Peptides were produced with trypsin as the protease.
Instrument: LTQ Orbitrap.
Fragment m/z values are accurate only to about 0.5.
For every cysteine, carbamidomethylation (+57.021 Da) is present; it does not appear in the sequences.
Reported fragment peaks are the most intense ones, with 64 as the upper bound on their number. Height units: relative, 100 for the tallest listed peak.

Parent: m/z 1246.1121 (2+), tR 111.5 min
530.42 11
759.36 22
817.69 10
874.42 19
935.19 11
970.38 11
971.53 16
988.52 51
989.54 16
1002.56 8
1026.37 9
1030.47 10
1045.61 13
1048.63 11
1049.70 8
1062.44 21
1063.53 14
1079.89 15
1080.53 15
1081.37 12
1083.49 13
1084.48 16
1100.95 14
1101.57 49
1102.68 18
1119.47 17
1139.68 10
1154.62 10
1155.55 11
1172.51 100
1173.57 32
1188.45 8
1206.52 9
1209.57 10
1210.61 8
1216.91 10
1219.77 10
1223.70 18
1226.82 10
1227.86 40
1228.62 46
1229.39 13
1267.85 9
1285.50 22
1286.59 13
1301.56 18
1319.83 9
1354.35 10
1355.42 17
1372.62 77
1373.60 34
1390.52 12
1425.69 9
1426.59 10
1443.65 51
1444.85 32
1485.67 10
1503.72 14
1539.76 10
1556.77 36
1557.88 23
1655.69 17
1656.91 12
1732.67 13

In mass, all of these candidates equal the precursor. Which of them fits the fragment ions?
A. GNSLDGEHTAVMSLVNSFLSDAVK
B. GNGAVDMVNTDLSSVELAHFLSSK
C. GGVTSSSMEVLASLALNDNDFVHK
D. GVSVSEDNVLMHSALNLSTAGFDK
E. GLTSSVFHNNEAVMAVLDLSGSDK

The answer is C. Tally of matched b and y ions: 4 for A, 3 for B, 21 for C, 4 for D and 0 for E.

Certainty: 0.99
Ion assignments:
ion	m/z
y6	759.36
y7	874.42
y8-H2O	970.38
y8	988.52
y8+i	989.54
b11-H2O	1030.47
y19(2+)	1045.61
y9-H2O	1083.49
y9-NH3	1084.48
y9	1101.57
y9+i	1102.68
b12	1119.47
y21(2+)	1139.68
y10-NH3	1155.55
y10	1172.51
y10+i	1173.57
b13-H2O	1188.45
b13	1206.52
y11	1285.50
y11+i	1286.59
b14-H2O	1301.56
y12	1372.62
y12+i	1373.60
b15	1390.52
y13-H2O	1425.69
y13	1443.65
b16-H2O	1485.67
b16	1503.72
y14-NH3	1539.76
y14	1556.77
y14+i	1557.88
y15	1655.69
b18	1732.67